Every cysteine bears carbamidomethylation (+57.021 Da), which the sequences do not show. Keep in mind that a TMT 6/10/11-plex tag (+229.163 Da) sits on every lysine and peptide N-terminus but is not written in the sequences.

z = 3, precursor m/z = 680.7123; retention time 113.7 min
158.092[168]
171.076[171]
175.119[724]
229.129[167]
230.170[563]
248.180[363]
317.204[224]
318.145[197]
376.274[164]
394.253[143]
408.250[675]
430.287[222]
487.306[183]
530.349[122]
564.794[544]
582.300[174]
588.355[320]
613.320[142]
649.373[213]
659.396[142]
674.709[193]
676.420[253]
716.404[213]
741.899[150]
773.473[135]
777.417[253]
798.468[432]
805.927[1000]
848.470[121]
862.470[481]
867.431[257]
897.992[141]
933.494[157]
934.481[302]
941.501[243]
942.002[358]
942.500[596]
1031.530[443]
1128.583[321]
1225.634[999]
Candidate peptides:
1. SLGTARPPPSMSAAGLAAR, very strong, 99%
PTMs: only the fixed ones
Chemical formula: C84[13C]4H151N26[15N]O26S
Calculated mass: 2039.1149 Da
Precursor error: +0.1 ppm
Matched intensity: 71%
Bond coverage: 16 of 18
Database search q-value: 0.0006
Source protein: Serine/arginine repetitive matrix protein 2 (SRRM2, Q9UQ35)
Position in protein: 2189-2207
Precursor neutral mass: 2039.115 Da
Specificity: one end was not made by the enzyme
Peak labels: b15^2 (805.927); y13 (1225.634); y1 (175.119); b6^2 (408.250); intact tag (230.170); y12^2 (564.794); b16^2 (862.470); y11 (1031.530); b6-17 (798.468); y12 (1128.583); b4 (588.355); y10 (934.481); b14^2 (777.417); b1 (317.204); b2 (430.287); y8 (716.404); parent-18^3 (674.709); b3 (487.306); y1-17 (158.092); y2-17 (229.129); b13^2 (741.899); y13^2 (613.320); b5 (659.396); b17^2 (897.992)

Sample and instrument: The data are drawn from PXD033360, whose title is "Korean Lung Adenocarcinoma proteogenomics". The sample derives from Homo sapiens. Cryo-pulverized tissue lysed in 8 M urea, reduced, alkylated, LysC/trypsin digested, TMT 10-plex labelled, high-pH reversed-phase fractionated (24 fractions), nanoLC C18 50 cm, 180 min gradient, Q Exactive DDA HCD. Protease used: trypsin. Acquisition details: instrument Q Exactive, fragmentation HCD.